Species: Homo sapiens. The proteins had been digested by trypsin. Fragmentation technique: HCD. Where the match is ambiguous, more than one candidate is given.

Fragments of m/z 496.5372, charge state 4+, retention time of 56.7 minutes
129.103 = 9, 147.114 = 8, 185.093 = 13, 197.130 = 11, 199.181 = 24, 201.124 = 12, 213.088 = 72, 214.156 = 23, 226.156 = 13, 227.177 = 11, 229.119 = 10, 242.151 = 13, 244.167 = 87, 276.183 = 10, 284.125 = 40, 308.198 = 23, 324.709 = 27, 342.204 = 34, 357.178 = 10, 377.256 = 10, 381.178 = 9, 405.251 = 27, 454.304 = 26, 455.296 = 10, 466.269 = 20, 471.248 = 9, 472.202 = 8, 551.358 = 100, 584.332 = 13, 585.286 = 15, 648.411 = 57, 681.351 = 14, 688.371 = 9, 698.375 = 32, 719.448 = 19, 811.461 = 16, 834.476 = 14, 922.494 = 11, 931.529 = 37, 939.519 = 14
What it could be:
#1 LLDLENIQIPDAPPPIPK	99%
PTMs: none
Chemical formula: C92H151N21O27
Monoisotopic mass: 1982.1088 Da
Mass error: +5.5 ppm
Bond coverage: 14 of 17
Protein: Engulfment and cell motility protein 1 (ELMO1, Q92556)
Protein positions: 698-715
Precursor neutral mass: 1982.120 Da
Order taken from the database: L4-E5, P15-I16
Fragment matches:
- y1, 147.114
- y2, 244.167
- y4, 454.304
- y5, 551.358
- y5++, 276.183
- y6, 648.411
- y6++, 324.709
- y7, 719.448
- y8, 834.476
- y9, 931.529
- y9++, 466.269
- b2, 227.177
- b3, 342.204
- b5, 584.332
- b6, 698.375
- b7, 811.461
- b8, 939.519
- y1-H2O, 129.103
- y2-H2O, 226.156
- b6-NH3, 681.351
- b8-NH3, 922.494
- a2, 199.181
- PD-CO internal, 185.093
- LD-CO internal, 201.124
- PD internal, 213.088
- IQ-CO internal, 214.156
- LD internal, 229.119
- IQ internal, 242.151
- PDA internal, 284.125
- PPI internal, 308.198
- LEN internal, 357.178
- PDAP internal, 381.178
- PPPI internal, 405.251
- LDLE internal, 471.248
- DLEN internal, 472.202